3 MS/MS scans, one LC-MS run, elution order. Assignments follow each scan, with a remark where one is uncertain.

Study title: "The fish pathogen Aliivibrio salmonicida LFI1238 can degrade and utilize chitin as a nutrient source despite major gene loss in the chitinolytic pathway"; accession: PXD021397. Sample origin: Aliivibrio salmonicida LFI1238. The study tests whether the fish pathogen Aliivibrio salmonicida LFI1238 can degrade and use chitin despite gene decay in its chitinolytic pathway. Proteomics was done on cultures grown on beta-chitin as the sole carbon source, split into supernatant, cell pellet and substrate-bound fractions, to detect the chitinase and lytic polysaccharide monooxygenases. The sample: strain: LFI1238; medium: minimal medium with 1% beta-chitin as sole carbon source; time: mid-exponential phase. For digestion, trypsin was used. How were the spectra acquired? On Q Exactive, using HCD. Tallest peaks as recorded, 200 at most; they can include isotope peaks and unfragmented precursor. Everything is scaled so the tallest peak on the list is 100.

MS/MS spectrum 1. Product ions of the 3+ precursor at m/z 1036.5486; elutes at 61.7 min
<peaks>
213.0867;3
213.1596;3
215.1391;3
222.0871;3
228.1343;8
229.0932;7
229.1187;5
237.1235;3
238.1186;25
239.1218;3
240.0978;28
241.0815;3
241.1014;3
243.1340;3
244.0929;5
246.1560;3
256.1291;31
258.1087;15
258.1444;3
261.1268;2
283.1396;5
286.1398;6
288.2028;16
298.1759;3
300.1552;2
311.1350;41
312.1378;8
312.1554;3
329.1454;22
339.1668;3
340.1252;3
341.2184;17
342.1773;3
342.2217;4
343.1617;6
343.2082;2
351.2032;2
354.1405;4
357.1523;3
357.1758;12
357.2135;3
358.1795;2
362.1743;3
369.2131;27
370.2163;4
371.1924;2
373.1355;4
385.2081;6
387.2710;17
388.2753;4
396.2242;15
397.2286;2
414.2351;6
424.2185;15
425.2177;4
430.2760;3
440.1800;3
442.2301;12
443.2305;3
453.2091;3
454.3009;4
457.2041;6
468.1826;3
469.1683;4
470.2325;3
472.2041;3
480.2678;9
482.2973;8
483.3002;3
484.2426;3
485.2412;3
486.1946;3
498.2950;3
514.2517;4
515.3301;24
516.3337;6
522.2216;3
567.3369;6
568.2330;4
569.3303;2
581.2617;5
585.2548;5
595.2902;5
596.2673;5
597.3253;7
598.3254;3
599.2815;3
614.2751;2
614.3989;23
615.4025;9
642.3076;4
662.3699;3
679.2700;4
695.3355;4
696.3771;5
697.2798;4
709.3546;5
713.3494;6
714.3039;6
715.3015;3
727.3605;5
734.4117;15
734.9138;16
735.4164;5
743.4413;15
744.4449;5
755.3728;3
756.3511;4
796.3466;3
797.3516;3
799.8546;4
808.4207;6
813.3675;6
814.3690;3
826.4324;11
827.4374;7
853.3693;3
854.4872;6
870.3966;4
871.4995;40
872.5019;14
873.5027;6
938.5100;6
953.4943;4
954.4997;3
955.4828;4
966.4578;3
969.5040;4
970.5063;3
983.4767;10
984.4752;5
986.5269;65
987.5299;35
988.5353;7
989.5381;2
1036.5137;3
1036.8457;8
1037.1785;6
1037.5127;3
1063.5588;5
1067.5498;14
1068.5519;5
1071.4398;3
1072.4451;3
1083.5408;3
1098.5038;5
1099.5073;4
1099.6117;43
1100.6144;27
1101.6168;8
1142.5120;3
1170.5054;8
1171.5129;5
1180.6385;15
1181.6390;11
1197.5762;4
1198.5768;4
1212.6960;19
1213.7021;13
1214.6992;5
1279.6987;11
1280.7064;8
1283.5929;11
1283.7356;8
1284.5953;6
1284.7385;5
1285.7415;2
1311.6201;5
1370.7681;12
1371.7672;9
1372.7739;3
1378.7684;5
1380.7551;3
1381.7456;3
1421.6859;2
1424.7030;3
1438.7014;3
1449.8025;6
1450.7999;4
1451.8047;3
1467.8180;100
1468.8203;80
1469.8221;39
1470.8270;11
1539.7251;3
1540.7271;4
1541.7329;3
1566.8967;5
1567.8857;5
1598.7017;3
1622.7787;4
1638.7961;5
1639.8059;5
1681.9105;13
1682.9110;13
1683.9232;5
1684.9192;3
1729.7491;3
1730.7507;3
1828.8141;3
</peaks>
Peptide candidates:
#1 EQAIN(deam)GLVEQNNIDVPSALIDQEVQVLR via the M+2 peak (90%)
Ions assigned: 288.2028 -> y2; 387.2710 -> y3; 515.3301 -> y4; 614.3989 -> y5; 743.4413 -> y6; 871.4995 -> y7; 986.5269 -> y8; 1099.6117 -> y9; 1212.6960 -> y10; 1283.7356 -> y11; 1370.7681 -> y12; 1467.8180 -> y13; 734.4117 -> y13^2; 1566.8967 -> y14; 1681.9105 -> y15; 258.1087 -> b2; 329.1454 -> b3; 442.2301 -> b4; 614.2751 -> b6; 727.3605 -> b7; 826.4324 -> b8; 955.4828 -> b9; 1083.5408 -> b10; 1197.5762 -> b11; 1311.6201 -> b12; 1424.7030 -> b13; 1539.7251 -> b14; 1638.7961 -> b15; 969.5040 -> y8-NH3; 1449.8025 -> y13-H2O; 240.0978 -> b2-H2O; 241.0815 -> b2-NH3; 311.1350 -> b3-H2O; 424.2185 -> b4-H2O; 596.2673 -> b6-H2O; 709.3546 -> b7-H2O; 808.4207 -> b8-H2O; 414.2351 -> a4; 213.1596 -> int(LV); 228.1343 -> int(NI); 229.0932 -> int(NN); 229.1187 -> int(IN(deam)); 238.1186 -> int(PSA-H2O); 244.0929 -> int(DQ); 256.1291 -> int(PSA); 286.1398 -> int(IN(deam)G); 300.1552 -> int(AIN(deam)); 312.1554 -> int(DVP); 339.1668 -> int(VEQ-H2O); 341.2184 -> int(QVL); 342.1773 -> int(NNI); 343.1617 -> int(NID); 357.1523 -> int(QNN); 357.1758 -> int(VEQ); 369.2131 -> int(PSAL); 373.1355 -> int(DQE); 385.2081 -> int(N(deam)GLV); 457.2041 -> int(NNID); 470.2325 -> int(QNNI); 472.2041 -> int(DQEV); 482.2973 -> int(PSALI); 486.1946 -> int(EQNN); 597.3253 -> int(PSALID); 239.1218 -> int(PSA-H2O) isotope; 241.1014 -> b2-H2O isotope; 312.1378 -> b3-H2O isotope; 342.2217 -> int(QVL) isotope; 358.1795 -> int(VEQ) isotope; 370.2163 -> int(PSAL) isotope; 388.2753 -> y3 isotope; 425.2177 -> b4-H2O isotope; 443.2305 -> b4 isotope; 483.3002 -> int(PSALI) isotope; 516.3337 -> y4 isotope; 598.3254 -> int(PSALID) isotope; 615.4025 -> y5 isotope; 734.9138 -> y13^2 isotope; 735.4164 -> y13^2 2nd isotope; 744.4449 -> y6 isotope; 827.4374 -> b8 isotope; 872.5019 -> y7 isotope; 873.5027 -> y7 2nd isotope; 970.5063 -> y8-NH3 isotope; 987.5299 -> y8 isotope; 988.5353 -> y8 2nd isotope; 989.5381 -> y8 3rd isotope; 1100.6144 -> y9 isotope; 1101.6168 -> y9 2nd isotope; 1198.5768 -> b11 isotope; 1213.7021 -> y10 isotope; 1214.6992 -> y10 2nd isotope; 1284.7385 -> y11 isotope; 1285.7415 -> y11 2nd isotope; 1371.7672 -> y12 isotope; 1372.7739 -> y12 2nd isotope; 1450.7999 -> y13-H2O isotope; 1451.8047 -> y13-H2O 2nd isotope; 1468.8203 -> y13 isotope; 1469.8221 -> y13 2nd isotope; 1470.8270 -> y13 3rd isotope; 1540.7271 -> b14 isotope; 1541.7329 -> b14 2nd isotope; 1639.8059 -> b15 isotope; 1682.9110 -> y15 isotope; 1683.9232 -> y15 2nd isotope; 1684.9192 -> y15 3rd isotope

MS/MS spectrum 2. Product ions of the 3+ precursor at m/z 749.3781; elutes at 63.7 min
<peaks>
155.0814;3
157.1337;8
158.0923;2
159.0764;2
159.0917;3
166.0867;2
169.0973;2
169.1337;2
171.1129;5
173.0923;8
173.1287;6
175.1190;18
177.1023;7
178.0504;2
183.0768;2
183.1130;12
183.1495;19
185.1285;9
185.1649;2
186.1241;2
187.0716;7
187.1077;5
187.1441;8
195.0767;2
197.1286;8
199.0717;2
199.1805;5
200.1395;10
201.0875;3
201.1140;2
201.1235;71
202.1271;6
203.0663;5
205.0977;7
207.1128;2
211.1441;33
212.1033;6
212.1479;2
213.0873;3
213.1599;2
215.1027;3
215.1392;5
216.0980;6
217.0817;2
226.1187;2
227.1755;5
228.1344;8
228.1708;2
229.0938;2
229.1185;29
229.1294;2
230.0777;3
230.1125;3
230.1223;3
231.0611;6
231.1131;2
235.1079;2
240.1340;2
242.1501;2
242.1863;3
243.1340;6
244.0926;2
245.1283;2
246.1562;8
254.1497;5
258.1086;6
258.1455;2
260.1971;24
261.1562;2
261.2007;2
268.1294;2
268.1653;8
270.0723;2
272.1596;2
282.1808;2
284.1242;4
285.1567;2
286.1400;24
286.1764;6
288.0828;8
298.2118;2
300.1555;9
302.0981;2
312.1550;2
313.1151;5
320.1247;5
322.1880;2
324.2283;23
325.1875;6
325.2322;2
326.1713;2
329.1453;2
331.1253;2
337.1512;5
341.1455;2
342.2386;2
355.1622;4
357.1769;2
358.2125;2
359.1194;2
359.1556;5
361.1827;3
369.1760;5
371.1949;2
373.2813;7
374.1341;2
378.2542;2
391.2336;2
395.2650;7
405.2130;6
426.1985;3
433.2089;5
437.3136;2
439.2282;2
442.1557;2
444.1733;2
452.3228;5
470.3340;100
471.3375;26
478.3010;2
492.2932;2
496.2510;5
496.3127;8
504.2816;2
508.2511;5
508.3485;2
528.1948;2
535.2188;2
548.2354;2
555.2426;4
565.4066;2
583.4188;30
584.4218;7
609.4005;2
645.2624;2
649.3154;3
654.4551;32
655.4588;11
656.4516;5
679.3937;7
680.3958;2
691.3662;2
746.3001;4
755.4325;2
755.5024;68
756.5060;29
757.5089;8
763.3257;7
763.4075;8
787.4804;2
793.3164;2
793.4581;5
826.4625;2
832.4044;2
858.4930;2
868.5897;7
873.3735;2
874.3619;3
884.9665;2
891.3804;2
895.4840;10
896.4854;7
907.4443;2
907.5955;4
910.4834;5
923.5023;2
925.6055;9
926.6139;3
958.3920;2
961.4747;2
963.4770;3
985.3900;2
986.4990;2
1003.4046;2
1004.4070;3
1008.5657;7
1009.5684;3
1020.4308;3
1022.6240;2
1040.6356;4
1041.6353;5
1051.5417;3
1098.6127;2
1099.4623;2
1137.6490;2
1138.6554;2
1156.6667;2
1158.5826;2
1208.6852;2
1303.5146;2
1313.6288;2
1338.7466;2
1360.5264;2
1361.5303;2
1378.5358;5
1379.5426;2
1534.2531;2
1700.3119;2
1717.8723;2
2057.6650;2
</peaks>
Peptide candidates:
#1 DLGFN(deam)NTQEADDGLTALPLLK (65%)
#2 DLGFNN(deam)TQEADDGLTALPLLK (35%)
Ions assigned for the leading candidate: 260.1971 -> y2; 373.2813 -> y3; 187.1441 -> y3^2; 470.3340 -> y4; 583.4188 -> y5; 654.4551 -> y6; 755.5024 -> y7; 378.2542 -> y7^2; 868.5897 -> y8; 925.6055 -> y9; 1040.6356 -> y10; 229.1185 -> b2; 286.1400 -> b3; 433.2089 -> b4; 548.2354 -> b5; 763.3257 -> b7; 891.3804 -> b8; 1020.4308 -> b9; 1378.5358 -> b13; 242.1863 -> y2-H2O; 452.3228 -> y4-H2O; 907.5955 -> y9-H2O; 1022.6240 -> y10-H2O; 1137.6490 -> y11-H2O; 1208.6852 -> y12-H2O; 268.1294 -> b3-H2O; 746.3001 -> b7-NH3; 873.3735 -> b8-H2O; 874.3619 -> b8-NH3; 1003.4046 -> b9-NH3; 1303.5146 -> b12-H2O; 1360.5264 -> b13-H2O; 201.1235 -> a2; 258.1455 -> a3; 405.2130 -> a4; 155.0814 -> int(TA-H2O); 157.1337 -> int(AL-CO); 159.0764 -> int(AD-CO); 171.1129 -> int(LG); 173.0923 -> int(TA); 177.1023 -> int(GF-CO); 183.0768 -> int(EA-H2O); 183.1495 -> int(LP-CO); 185.1285 -> int(AL); 187.0716 -> int(AD); 197.1286 -> int(LT-H2O); 199.1805 -> int(LL-CO); 201.0875 -> int(EA); 203.0663 -> int(DD-CO); 205.0977 -> int(GF); 211.1441 -> int(LP); 212.1033 -> int(TQ-H2O); 215.1392 -> int(LT); 216.0980 -> int(NT); 227.1755 -> int(LL); 230.0777 -> int(N(deam)N); 230.1125 -> int(TQ); 231.0611 -> int(DD); 254.1497 -> int(GLT-H2O); 258.1086 -> int(QE); 268.1653 -> int(LTA-H2O); 272.1596 -> int(GLT); 282.1808 -> int(ALP); 286.1764 -> int(LTA); 288.0828 -> int(DDG); 302.0981 -> int(ADD); 313.1151 -> int(N(deam)NT-H2O); 320.1247 -> int(GFN(deam)); 324.2283 -> int(LPL); 329.1453 -> int(QEA); 331.1253 -> int(N(deam)NT); 341.1455 -> int(TQE-H2O); 359.1194 -> int(ADDG); 359.1556 -> int(TQE); 395.2650 -> int(ALPL); 437.3136 -> int(LPLL); 444.1733 -> int(QEAD); 202.1271 -> a2 isotope; 212.1479 -> int(LP) isotope; 261.2007 -> y2 isotope; 325.2322 -> int(LPL) isotope; 471.3375 -> y4 isotope; 584.4218 -> y5 isotope; 655.4588 -> y6 isotope; 756.5060 -> y7 isotope; 757.5089 -> y7 2nd isotope; 926.6139 -> y9 isotope; 1041.6353 -> y10 isotope; 1138.6554 -> y11-H2O isotope; 1361.5303 -> b13-H2O isotope; 1379.5426 -> b13 isotope

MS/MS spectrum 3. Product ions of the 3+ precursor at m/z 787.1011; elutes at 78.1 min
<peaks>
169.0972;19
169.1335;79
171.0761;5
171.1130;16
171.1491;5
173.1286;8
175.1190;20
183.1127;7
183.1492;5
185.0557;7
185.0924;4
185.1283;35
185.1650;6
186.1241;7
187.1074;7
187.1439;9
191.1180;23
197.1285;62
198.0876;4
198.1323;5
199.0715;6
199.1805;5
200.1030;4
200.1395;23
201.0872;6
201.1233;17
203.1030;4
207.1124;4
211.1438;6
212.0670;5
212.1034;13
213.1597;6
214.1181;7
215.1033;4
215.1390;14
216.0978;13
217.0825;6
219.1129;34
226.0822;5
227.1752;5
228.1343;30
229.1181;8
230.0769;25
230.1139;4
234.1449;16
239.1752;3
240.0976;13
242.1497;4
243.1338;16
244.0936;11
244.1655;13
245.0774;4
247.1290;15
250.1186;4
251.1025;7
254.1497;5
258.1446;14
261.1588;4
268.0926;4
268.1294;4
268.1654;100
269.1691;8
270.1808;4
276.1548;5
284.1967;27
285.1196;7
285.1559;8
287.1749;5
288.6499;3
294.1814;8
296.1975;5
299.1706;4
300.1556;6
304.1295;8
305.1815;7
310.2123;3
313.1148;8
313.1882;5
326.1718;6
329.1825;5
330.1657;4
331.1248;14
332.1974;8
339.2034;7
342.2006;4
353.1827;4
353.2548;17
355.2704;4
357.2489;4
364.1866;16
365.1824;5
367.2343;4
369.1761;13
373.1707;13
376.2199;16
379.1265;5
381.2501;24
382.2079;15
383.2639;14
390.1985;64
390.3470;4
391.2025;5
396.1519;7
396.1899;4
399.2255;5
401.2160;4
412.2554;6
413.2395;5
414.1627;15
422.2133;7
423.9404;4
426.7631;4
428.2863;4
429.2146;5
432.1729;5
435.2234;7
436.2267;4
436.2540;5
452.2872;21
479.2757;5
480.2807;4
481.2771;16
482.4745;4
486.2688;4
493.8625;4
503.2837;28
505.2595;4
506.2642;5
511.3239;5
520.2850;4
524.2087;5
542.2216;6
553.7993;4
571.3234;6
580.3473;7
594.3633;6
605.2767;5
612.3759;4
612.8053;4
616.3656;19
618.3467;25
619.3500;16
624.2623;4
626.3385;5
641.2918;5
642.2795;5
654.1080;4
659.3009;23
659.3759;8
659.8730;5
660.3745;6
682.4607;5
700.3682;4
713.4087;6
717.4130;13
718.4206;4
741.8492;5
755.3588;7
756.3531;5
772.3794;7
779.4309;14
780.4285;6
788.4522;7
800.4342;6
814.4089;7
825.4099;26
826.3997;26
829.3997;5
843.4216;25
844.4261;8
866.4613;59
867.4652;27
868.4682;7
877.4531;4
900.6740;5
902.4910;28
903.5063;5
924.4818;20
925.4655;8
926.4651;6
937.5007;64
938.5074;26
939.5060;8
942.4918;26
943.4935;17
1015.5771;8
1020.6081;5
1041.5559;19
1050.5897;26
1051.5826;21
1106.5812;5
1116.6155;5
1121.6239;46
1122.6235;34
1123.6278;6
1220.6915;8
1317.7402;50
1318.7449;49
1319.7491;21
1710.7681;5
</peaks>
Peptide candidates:
#1 DNTTQVLAVVPVAIASYLLNEK via the M+1 peak (99%)
Ions assigned: 276.1548 -> y2; 390.1985 -> y3; 503.2837 -> y4; 616.3656 -> y5; 779.4309 -> y6; 866.4613 -> y7; 937.5007 -> y8; 1050.5897 -> y9; 1121.6239 -> y10; 1220.6915 -> y11; 1317.7402 -> y12; 659.3759 -> y12^2; 230.0769 -> b2; 331.1248 -> b3; 432.1729 -> b4; 659.3009 -> b6; 772.3794 -> b7; 843.4216 -> b8; 942.4918 -> b9; 1041.5559 -> b10; 258.1446 -> y2-H2O; 373.1707 -> y3-NH3; 212.0670 -> b2-H2O; 313.1148 -> b3-H2O; 414.1627 -> b4-H2O; 542.2216 -> b5-H2O; 641.2918 -> b6-H2O; 642.2795 -> b6-NH3; 755.3588 -> b7-NH3; 825.4099 -> b8-H2O; 826.3997 -> b8-NH3; 924.4818 -> b9-H2O; 925.4655 -> b9-NH3; 268.1654 -> int(PVA); 270.1808 -> int(AVV); 284.1967 -> int(VLA); 296.1975 -> int(VVP); 329.1825 -> int(TQV); 364.1866 -> int(SYL); 367.2343 -> int(AVVP); 381.2501 -> int(PVAI); 383.2639 -> int(VLAV); 412.2554 -> int(QVLA); 435.2234 -> int(IASY); 452.2872 -> int(PVAIA); 269.1691 -> int(PVA) isotope; 391.2025 -> y3 isotope; 659.8730 -> y12^2 isotope; 660.3745 -> y12^2 2nd isotope; 780.4285 -> y6 isotope; 844.4261 -> b8 isotope; 867.4652 -> y7 isotope; 868.4682 -> y7 2nd isotope; 926.4651 -> b9-NH3 isotope; 938.5074 -> y8 isotope; 939.5060 -> y8 2nd isotope; 943.4935 -> b9 isotope; 1122.6235 -> y10 isotope; 1123.6278 -> y10 2nd isotope; 1318.7449 -> y12 isotope; 1319.7491 -> y12 2nd isotope